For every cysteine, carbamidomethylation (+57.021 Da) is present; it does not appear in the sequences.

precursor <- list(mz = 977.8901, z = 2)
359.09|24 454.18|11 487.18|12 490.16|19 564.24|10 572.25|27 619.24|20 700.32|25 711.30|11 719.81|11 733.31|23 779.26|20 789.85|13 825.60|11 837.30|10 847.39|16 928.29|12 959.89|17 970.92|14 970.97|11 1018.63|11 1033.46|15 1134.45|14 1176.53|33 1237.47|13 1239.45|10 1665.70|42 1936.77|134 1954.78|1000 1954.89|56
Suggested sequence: ECSLECGSGQFQCAHGK
Match confidence: 0.90
Mods: only the fixed ones | Elemental formula: C77H119N25O29S3 | Precursor error: -5.7 ppm | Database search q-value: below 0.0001
Labelled peaks:
prec 1954.78
y(15) 1665.70
y(11) 1176.53
y(5) 572.25
y(6) 700.32
y(13)²⁺ 733.31
b(6) 779.26
b(5) 619.24
y(7) 847.39
b(11)-H2O 1237.47
y(14)²⁺ 789.85

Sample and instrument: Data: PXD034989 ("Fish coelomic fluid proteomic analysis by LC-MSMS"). Proteins were proteolysed with trypsin. MS instrument: timsTOF Pro.